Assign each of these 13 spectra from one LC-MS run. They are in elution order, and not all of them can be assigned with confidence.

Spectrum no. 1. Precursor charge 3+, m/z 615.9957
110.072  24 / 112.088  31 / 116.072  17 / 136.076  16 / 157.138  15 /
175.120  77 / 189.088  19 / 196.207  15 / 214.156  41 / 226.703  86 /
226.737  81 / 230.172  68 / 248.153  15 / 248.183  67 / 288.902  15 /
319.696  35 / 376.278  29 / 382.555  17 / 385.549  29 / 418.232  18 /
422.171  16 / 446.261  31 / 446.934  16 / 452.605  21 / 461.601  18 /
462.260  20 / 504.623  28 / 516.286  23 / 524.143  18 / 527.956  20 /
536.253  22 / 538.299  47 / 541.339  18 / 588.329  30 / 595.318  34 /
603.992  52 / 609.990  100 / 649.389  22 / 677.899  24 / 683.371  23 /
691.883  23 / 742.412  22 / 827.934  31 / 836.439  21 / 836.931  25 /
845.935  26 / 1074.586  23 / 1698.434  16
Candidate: not identified
Neutral mass: 1844.965 Da

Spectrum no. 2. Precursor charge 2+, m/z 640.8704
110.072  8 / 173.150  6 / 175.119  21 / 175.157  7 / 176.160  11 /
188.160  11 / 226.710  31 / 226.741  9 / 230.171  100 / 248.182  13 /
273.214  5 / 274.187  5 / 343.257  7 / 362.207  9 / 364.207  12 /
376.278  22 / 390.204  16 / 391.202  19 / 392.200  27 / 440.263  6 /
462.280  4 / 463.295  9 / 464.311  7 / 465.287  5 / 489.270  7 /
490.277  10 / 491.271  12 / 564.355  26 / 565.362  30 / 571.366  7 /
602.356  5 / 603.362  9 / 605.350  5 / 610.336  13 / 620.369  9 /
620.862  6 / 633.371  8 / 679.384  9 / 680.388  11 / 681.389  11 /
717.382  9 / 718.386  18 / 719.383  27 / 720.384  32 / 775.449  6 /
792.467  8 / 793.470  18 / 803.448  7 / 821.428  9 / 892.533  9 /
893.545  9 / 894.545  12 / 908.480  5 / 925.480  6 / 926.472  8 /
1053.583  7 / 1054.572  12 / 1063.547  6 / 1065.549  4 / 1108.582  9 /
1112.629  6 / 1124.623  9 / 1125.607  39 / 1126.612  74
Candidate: (+229.16)-C(+57.02)VLDTSK(+229.16) (0.90)
Modified residues: a TMT 6/10/11-plex tag on the N-terminus, carbamidomethylation on C1 and a TMT 6/10/11-plex tag on K7; Explained intensity: 24%; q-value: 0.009; Neutral mass: 1279.726 Da
Fragment matches: 376.278 -> y1; 564.355 -> y3; 679.384 -> y4; 792.467 -> y5; 390.204 -> b1; 489.270 -> b2; 602.356 -> b3; 717.382 -> b4; 775.449 -> y5-NH3; 362.207 -> a1; 230.171 -> intact tag

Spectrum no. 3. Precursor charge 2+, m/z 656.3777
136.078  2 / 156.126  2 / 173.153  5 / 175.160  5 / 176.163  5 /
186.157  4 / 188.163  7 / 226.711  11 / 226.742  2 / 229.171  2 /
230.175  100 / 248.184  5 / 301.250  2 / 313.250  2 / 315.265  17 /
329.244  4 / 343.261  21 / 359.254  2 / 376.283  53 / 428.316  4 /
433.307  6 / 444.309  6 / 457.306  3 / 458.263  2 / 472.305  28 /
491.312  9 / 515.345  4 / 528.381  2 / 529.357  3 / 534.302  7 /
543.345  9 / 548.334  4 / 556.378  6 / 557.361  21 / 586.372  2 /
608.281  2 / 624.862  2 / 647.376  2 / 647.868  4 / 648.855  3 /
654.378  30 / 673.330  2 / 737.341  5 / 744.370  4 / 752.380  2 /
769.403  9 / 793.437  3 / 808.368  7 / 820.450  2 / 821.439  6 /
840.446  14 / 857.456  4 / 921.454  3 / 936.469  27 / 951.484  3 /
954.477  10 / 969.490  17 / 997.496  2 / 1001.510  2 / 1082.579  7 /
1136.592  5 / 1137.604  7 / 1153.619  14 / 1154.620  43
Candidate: (+229.16)-LEADYDK(+229.16) (0.95)
Modified residues: a TMT 6/10/11-plex tag on the N-terminus and a TMT 6/10/11-plex tag on K7; Explained intensity: 61%; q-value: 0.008; Protein match: Regulator of nonsense transcripts 1 homolog (UPF1, Q9FJR0); Organism: Arabidopsis thaliana; Neutral mass: 1310.741 Da
Fragment matches: 376.283 -> y1; 491.312 -> y2; 654.378 -> y3; 769.403 -> y4; 840.446 -> y5; 969.490 -> y6; 343.261 -> b1; 472.305 -> b2; 543.345 -> b3; 821.439 -> b5; 936.469 -> b6; 359.254 -> y1-NH3; 752.380 -> y4-NH3; 951.484 -> y6-H2O; 315.265 -> a1; 444.309 -> a2; 515.345 -> a3; 793.437 -> a5; 647.376 -> parent-H2O 2+; 647.868 -> parent-NH3 2+; 136.078 -> imm Y; 230.175 -> intact tag

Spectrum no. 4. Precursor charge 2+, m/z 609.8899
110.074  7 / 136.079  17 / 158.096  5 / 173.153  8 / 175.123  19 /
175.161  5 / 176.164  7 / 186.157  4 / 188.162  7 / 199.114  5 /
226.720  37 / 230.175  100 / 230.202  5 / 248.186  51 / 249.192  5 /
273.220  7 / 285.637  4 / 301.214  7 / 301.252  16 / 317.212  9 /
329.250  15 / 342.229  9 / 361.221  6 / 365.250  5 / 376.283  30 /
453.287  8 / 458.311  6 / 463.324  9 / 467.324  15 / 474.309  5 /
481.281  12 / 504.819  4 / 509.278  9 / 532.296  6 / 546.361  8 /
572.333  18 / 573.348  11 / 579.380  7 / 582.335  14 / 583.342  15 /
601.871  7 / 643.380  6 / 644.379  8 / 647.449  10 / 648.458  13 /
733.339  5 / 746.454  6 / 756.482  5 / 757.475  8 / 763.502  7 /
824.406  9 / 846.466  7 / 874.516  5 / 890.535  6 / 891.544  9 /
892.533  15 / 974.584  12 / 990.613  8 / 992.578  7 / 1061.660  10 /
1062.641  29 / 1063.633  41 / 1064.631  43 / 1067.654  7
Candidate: (+229.16)-VQDALSK(+229.16) (0.90)
Modified residues: a TMT 6/10/11-plex tag on the N-terminus and a TMT 6/10/11-plex tag on K7; Explained intensity: 26%; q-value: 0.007; Neutral mass: 1217.765 Da
Fragment matches: 376.283 -> y1; 463.324 -> y2; 647.449 -> y4; 890.535 -> y6; 329.250 -> b1; 572.333 -> b3; 643.380 -> b4; 756.482 -> b5; 301.252 -> a1; 230.175 -> intact tag

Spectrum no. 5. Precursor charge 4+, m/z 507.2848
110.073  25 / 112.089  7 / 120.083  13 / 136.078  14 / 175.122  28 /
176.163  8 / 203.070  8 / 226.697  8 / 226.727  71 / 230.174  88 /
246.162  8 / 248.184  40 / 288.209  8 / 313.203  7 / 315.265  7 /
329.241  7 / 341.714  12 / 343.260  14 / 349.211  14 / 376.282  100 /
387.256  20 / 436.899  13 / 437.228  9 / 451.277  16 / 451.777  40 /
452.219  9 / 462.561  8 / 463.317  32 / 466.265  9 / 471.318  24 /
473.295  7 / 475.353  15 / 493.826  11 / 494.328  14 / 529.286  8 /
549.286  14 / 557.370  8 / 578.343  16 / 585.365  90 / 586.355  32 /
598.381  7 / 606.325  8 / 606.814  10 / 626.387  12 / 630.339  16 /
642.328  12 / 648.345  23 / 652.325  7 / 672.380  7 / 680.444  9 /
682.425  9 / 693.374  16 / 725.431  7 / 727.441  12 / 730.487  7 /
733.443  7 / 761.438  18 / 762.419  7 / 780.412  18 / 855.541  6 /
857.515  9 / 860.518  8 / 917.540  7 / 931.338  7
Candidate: (+229.16)-IQNPPPEQISDDSK(+229.16) (0.98)
Modified residues: a TMT 6/10/11-plex tag on the N-terminus and a TMT 6/10/11-plex tag on K14; Explained intensity: 39%; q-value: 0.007; Neutral mass: 2025.110 Da
Fragment matches: 376.282 -> y1; 463.317 -> y2; 578.343 -> y3; 693.374 -> y4; 780.412 -> y5; 343.260 -> b1; 471.318 -> b2; 585.365 -> b3; 682.425 -> b4; 315.265 -> a1; 557.370 -> a3; 437.228 -> internal QNPP; 452.219 -> internal PPEQ; 230.174 -> intact tag

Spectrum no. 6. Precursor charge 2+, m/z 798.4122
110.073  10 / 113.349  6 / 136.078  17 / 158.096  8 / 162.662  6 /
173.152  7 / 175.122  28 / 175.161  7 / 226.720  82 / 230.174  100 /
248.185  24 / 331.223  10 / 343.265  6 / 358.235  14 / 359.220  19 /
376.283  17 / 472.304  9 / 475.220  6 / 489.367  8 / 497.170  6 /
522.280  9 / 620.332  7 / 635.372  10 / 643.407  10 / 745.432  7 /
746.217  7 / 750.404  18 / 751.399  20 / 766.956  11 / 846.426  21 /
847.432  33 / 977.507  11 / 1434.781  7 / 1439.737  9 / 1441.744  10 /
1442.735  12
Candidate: (+229.16)-EYLDPEC(+57.02)VSVR (0.98)
Modified residues: a TMT 6/10/11-plex tag on the N-terminus and carbamidomethylation on C7; Explained intensity: 42%; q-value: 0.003; Neutral mass: 1594.810 Da
Fragment matches: 175.122 -> y1; 620.332 -> y5; 846.426 -> y7; 359.220 -> b1; 522.280 -> b2; 635.372 -> b3; 750.404 -> b4; 158.096 -> y1-NH3; 331.223 -> a1; 136.078 -> imm Y; 230.174 -> intact tag

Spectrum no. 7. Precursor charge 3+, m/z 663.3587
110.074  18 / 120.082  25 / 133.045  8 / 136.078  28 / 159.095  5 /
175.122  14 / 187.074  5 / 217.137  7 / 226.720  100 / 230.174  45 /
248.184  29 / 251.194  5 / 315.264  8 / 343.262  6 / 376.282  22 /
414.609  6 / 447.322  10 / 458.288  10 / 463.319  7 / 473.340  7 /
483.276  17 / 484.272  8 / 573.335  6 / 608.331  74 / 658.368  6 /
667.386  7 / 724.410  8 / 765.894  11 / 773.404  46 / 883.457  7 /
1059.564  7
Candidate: no confident match
Neutral mass: 1987.054 Da

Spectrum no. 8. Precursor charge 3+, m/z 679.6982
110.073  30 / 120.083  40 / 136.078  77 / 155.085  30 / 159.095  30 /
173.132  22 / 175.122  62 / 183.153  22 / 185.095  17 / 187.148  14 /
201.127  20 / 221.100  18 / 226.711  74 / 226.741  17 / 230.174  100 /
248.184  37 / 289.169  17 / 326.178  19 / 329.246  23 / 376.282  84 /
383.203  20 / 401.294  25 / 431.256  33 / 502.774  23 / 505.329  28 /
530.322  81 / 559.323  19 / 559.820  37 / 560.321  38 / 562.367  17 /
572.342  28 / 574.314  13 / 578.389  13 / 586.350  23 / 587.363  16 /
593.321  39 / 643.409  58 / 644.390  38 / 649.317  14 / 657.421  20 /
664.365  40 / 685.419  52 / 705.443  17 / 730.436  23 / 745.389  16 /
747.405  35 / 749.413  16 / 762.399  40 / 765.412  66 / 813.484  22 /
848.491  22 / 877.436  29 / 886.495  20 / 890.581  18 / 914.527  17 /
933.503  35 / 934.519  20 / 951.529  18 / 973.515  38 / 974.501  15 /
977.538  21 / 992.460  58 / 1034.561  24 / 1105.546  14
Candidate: (+229.16)-FTDATVSISNQGADLIR (0.90)
Modified residues: a TMT 6/10/11-plex tag on the N-terminus; Explained intensity: 29%; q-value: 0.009; Neutral mass: 2036.073 Da
Fragment matches: 175.122 -> y1; 401.294 -> y3; 587.363 -> y5; 644.390 -> y6; 886.495 -> y8; 973.515 -> y9; 593.321 -> b3; 664.365 -> b4; 765.412 -> b5; 951.529 -> b7; 747.405 -> b5-H2O; 933.503 -> b7-H2O; 120.083 -> imm F; 230.174 -> intact tag; 934.519 -> b7-H2O 13C

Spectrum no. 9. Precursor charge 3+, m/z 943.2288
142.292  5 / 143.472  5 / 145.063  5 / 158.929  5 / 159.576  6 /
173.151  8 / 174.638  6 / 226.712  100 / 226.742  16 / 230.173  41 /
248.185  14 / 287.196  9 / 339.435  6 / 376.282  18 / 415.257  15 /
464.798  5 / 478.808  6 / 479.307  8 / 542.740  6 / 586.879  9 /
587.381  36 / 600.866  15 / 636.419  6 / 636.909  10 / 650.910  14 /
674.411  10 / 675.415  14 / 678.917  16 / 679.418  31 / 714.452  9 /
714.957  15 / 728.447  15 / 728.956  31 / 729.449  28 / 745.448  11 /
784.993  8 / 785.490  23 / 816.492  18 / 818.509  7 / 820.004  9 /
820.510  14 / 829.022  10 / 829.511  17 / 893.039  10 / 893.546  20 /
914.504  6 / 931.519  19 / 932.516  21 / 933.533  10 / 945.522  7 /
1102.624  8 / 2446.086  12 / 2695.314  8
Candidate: no peptide assigned
Neutral mass: 2826.665 Da

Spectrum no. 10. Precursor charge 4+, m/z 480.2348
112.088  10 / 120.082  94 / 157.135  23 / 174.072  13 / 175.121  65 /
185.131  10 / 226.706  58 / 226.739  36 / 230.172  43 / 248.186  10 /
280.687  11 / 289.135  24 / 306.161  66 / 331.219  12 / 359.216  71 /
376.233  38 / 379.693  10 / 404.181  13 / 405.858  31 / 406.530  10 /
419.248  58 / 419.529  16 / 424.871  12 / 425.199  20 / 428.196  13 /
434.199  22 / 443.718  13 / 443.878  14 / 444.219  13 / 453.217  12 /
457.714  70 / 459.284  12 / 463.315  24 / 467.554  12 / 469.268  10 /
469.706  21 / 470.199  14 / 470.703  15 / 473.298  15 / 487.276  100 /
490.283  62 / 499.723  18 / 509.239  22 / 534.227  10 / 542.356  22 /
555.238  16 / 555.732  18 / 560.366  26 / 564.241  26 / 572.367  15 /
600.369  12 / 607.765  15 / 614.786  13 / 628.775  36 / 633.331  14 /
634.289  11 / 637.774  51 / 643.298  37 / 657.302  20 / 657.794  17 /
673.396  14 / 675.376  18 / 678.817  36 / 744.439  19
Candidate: no confident match
Neutral mass: 1916.910 Da

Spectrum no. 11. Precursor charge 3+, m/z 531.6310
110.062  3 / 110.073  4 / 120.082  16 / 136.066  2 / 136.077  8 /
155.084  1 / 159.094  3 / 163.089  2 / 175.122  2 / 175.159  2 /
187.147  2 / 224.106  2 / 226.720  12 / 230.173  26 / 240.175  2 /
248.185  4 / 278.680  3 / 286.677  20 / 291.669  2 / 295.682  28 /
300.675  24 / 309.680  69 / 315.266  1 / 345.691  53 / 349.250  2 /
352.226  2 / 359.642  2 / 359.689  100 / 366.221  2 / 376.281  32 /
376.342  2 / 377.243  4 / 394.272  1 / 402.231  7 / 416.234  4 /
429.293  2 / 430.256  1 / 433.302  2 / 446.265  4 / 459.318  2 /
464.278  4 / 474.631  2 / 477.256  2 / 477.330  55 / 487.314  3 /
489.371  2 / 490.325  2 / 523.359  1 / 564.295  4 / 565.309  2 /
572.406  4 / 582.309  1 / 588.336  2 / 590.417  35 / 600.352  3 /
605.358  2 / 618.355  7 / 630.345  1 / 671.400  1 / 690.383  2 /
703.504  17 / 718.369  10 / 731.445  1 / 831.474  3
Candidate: no peptide assigned
Neutral mass: 1591.871 Da

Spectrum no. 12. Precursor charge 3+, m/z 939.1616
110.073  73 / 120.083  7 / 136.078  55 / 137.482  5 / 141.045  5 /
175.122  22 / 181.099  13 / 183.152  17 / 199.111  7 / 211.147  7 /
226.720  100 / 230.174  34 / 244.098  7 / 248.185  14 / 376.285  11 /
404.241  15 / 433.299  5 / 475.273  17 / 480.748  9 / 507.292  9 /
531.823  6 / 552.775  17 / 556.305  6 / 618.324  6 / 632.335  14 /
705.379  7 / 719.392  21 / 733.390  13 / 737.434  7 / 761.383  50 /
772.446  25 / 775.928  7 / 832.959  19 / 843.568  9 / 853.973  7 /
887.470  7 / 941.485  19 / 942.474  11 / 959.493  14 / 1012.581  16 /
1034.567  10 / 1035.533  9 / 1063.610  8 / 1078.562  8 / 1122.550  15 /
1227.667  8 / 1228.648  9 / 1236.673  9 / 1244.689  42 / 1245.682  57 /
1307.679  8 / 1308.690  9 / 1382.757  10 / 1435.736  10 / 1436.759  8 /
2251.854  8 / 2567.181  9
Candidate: (+229.16)-SSPMEPTYLAQHPLFDQINELR (0.90)
Modified residues: a TMT 6/10/11-plex tag on the N-terminus; Explained intensity: 51%; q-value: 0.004; Neutral mass: 2814.463 Da
Fragment matches: 175.122 -> y1; 772.446 -> y6; 887.470 -> y7; 1244.689 -> y10; 404.241 -> b2; 632.335 -> b4; 761.383 -> b5; 959.493 -> b7; 1122.550 -> b8; 1227.667 -> y10-NH3; 941.485 -> b7-H2O; 733.390 -> a5; 110.073 -> imm H; 120.083 -> imm F; 136.078 -> imm Y; 230.174 -> intact tag; 942.474 -> b7-H2O 13C; 1245.682 -> y10 13C

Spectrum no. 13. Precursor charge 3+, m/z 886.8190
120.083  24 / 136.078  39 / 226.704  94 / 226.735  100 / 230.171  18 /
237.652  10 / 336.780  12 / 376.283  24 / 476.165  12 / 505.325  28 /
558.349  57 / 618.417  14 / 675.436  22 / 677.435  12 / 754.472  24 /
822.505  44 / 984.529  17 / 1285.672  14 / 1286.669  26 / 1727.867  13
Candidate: (+229.16)-SIQPVDDSVDYFQIFGLEK(+229.16) (0.99)
Modified residues: a TMT 6/10/11-plex tag on the N-terminus and a TMT 6/10/11-plex tag on K19; Explained intensity: 54%; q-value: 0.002; Neutral mass: 2657.435 Da
Fragment matches: 376.283 -> y1; 505.325 -> y2; 618.417 -> y3; 675.436 -> y4; 822.505 -> y5; 558.349 -> b3; 754.472 -> b5; 984.529 -> b7; 1285.672 -> b10; 120.083 -> imm F; 136.078 -> imm Y; 230.171 -> intact tag

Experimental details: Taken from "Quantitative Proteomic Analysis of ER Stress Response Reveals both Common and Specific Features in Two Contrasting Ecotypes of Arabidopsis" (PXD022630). Organism of origin: Arabidopsis thaliana. The proteins were cleaved with trypsin. MS instrument: Q Exactive | fragmentation: HCD.